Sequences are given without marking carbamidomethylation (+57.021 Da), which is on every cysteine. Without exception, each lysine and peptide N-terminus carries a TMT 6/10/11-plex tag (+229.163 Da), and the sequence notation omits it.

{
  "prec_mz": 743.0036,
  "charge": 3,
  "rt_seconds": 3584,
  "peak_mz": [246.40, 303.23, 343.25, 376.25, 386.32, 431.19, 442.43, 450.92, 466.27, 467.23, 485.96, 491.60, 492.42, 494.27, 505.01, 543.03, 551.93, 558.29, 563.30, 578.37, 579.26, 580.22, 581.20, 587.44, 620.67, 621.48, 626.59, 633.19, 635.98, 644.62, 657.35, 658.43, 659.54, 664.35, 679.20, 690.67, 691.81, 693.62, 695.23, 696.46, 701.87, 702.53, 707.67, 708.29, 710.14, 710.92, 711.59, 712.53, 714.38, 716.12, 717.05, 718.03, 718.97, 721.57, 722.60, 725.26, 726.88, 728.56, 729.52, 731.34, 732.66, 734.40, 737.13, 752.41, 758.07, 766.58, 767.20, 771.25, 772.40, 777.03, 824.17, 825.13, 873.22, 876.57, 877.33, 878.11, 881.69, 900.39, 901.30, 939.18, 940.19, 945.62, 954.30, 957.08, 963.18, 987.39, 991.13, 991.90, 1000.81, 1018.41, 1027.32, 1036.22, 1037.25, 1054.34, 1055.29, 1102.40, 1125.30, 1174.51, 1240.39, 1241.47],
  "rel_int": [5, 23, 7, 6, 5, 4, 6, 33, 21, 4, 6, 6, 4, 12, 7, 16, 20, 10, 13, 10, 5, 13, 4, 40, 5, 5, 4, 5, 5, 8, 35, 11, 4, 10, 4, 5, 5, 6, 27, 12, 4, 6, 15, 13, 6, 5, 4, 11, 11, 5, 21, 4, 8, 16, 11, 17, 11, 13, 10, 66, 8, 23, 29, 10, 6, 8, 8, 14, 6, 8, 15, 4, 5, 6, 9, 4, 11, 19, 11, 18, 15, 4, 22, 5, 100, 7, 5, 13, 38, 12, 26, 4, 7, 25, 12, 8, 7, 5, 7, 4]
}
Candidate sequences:
  LSQVNESDADDEDNYGAR (confident)
Elemental formula: C87[13C]4H140N25[15N]O39
Calculated mass: 2225.9876 Da
Mass error: +0.6 ppm
Share of listed intensity explained: 50%
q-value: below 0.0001
Order taken from the database: S2-Q3, D11-E12
Identified fragments:
  303.23 y3
  466.27 y4
  580.22 y5
  695.23 y6
  939.18 y8
  1054.34 y9
  1125.30 y10
  563.30 y10++
  1240.39 y11
  620.67 y11++
  664.35 y12++
  728.56 y13++
  343.25 b1
  558.29 b3
  657.35 b4
  771.25 b5
  900.39 b6
  450.92 b6++
  987.39 b7
  1102.40 b8
  587.44 b9++
  644.62 b10++
  881.69 b14++
  963.18 b15++
  991.90 b16++
  1027.32 b17++
  578.37 b9-H2O++
  824.17 y7 or b13++
  737.13 prec-H2O+++
  467.23 y4 isotope
  581.20 y5 isotope
  658.43 b4 isotope
  772.40 b5 isotope
  901.30 b6 isotope
  1055.29 y9 isotope
  1241.47 y11 isotope

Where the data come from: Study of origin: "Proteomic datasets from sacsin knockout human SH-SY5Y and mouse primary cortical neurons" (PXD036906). Sample: Mus musculus. Digestion protease: trypsin. Fragment ions were generated by CID. MS2 resolution: low (0.5 m/z tolerance).